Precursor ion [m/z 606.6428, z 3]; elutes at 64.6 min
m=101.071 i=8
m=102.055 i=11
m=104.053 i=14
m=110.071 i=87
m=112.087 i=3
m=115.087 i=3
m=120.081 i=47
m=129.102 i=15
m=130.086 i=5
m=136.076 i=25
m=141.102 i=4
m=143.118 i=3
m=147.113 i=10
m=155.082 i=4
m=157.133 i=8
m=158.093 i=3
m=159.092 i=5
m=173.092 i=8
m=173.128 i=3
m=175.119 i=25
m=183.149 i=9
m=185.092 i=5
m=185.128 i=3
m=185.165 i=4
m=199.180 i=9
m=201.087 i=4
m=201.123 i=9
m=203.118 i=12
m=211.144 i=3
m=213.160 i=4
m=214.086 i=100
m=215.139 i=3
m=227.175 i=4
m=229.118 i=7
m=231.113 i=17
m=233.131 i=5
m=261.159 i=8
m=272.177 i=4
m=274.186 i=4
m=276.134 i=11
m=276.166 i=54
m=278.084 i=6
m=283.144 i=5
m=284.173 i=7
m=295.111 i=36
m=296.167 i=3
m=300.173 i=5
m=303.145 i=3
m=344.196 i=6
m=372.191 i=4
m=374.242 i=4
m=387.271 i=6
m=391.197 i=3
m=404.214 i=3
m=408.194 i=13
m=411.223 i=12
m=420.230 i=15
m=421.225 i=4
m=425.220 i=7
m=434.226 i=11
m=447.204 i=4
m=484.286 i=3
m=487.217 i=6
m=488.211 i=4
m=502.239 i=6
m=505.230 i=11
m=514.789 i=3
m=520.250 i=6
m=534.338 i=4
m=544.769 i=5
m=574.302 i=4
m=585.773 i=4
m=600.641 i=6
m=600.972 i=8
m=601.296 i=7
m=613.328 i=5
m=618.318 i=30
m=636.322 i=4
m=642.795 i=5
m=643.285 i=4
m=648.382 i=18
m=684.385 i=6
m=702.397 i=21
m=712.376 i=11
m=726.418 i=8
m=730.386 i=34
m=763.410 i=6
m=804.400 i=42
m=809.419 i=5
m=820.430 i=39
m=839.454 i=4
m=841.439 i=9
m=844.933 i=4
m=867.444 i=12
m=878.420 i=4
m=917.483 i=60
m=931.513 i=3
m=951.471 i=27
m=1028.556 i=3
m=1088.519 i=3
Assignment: EAYRPIHMGDNFIVR
Certainty: 99%
Also possible: none
Modified residues: none; Molecular formula: C81H124N24O22S; Calculated monoisotopic mass: 1816.9043 Da; Precursor mass error: +1.3 ppm; Intensity explained: 41%; Bond coverage: 12 of 14; Precursor neutral mass: 1816.907 Da; Termini: one end was not made by the enzyme; Stretches of unproven order: Y3-R4, P5-I6
Identified fragments:
- 110.071: imm. H
- 120.081: imm. F
- 820.430: y7+
- 730.386: b6+
- 951.471: y8+
- 175.119: y1+
- 136.076: imm. Y
- 702.397: a6+
- 648.382: y5+
- 104.053: imm. M
- 867.444: b7+
- 102.055: a1+
- 712.376: b6-H2O+
- 434.226: b7++
- 173.092: a2+
- 600.972: prec-NH3+++
- 425.220: b7-H2O++
- 763.410: y6+
- 520.250: b4+
- 502.239: b4-H2O+
- 387.271: y3+
- 600.641: prec-H2O+++
- 809.419: y13++
- 544.769: y9++
- 642.795: b11++
- 274.186: y2+
- 585.773: b10++
- 844.933: y14++
- 201.087: b2+
- 839.454: a7+
- 534.338: y4+
- 158.093: y1-NH3+
- 1088.519: y9+
- 112.087: imm. R-NH3

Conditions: The material is from Drosophila melanogaster. Enzyme: trypsin. Mass spectrometer Q Exactive, fragmentation HCD.